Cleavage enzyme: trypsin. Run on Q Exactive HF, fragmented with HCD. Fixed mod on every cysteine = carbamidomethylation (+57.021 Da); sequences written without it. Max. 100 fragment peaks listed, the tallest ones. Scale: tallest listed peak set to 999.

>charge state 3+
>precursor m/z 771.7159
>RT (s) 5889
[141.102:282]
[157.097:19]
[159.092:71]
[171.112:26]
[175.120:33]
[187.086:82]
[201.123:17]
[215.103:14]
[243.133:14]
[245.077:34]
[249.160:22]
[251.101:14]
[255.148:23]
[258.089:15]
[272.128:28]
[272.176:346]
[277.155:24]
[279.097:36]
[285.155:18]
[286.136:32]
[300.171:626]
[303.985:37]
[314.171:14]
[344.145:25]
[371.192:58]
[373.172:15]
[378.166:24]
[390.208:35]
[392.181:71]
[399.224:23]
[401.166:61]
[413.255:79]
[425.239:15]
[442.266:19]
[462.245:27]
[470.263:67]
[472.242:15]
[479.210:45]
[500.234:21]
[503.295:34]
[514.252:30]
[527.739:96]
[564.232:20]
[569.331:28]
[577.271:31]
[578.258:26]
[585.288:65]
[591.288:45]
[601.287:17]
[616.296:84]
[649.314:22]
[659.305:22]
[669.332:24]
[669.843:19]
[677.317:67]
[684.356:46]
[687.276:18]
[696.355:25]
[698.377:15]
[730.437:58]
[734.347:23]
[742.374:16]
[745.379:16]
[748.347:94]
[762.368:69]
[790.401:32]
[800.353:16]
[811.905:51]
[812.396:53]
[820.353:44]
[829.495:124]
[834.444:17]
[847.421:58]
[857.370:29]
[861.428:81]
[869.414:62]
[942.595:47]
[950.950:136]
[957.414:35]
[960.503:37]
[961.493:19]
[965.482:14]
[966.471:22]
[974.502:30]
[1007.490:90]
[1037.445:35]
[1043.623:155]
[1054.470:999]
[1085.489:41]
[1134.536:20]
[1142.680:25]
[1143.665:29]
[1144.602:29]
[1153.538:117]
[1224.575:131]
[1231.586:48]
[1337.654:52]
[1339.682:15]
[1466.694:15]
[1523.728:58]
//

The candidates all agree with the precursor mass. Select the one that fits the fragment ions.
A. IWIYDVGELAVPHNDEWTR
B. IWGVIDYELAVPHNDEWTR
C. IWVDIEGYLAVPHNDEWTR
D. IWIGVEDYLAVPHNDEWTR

Which one? A, IWIYDVGELAVPHNDEWTR. Per candidate, the matched b and y ions number 24 for A, 17 for B, 15 for C and 18 for D.

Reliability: very strong
Peak identities: [(159.092, "imm W"), (171.112, "AV internal"), (175.120, "y1"), (215.103, "DV internal"), (243.133, "EL internal"), (245.077, "DE internal"), (249.160, "IY-CO internal"), (251.101, "YD-CO internal"), (272.176, "a2"), (277.155, "IY internal"), (279.097, "YD internal"), (300.171, "b2"), (314.171, "ELA internal"), (371.192, "GELA internal"), (378.166, "YDV internal"), (392.181, "IYD internal"), (399.224, "VGEL internal"), (413.255, "b3"), (462.245, "y3"), (479.210, "y7^2"), (527.739, "y8^2"), (577.271, "y9^2"), (578.258, "WIYD internal"), (591.288, "y4"), (669.332, "y11^2"), (762.368, "y13^2"), (790.401, "b6"), (811.905, "y14^2"), (820.353, "y6"), (847.421, "b7"), (869.414, "y15^2"), (950.950, "y16^2"), (957.414, "y7"), (1007.490, "y17^2"), (1037.445, "y8-NH3"), (1054.470, "y8"), (1153.538, "y9"), (1224.575, "y10"), (1337.654, "y11"), (1466.694, "y12"), (1523.728, "y13")]
Likely also present: GVDEVTIVNILTNR, 2+, precursor 771.93. Ions: b2 157.097, y3 390.208, b4 401.166, b5 500.234, y4 503.295, y7 829.495, y9 1043.623